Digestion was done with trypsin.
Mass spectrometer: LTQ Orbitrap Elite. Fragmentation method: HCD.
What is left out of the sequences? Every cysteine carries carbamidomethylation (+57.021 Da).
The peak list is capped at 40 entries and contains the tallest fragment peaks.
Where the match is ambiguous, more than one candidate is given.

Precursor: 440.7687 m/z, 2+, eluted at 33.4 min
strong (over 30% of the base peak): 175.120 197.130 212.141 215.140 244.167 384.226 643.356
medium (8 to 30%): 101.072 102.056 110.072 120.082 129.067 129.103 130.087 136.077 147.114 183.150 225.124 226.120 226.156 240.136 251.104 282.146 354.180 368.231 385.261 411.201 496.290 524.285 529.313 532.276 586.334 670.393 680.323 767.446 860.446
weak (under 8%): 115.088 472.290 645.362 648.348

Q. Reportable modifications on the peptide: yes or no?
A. No, there is none to report.

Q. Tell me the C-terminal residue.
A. Lysine [K].

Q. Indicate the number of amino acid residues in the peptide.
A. Its length is 8 residues.

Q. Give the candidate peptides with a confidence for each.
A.
1. LPQQGIPK (near certain)

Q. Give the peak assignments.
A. y1+ at 147.114 | y2+ at 244.167 | y6+ at 670.393 | y7+ at 767.446 | y7++ at 384.226 | b5+ at 524.285 | y1-H2O+ at 129.103 | y1-NH3+ at 130.087 | y2-H2O+ at 226.156 | a2+ at 183.150 | a5+ at 496.290 | internal PQQ at 354.180 | internal PQQG at 411.201 | Q immonium at 101.072

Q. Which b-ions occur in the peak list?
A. b5.

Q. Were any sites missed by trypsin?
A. None.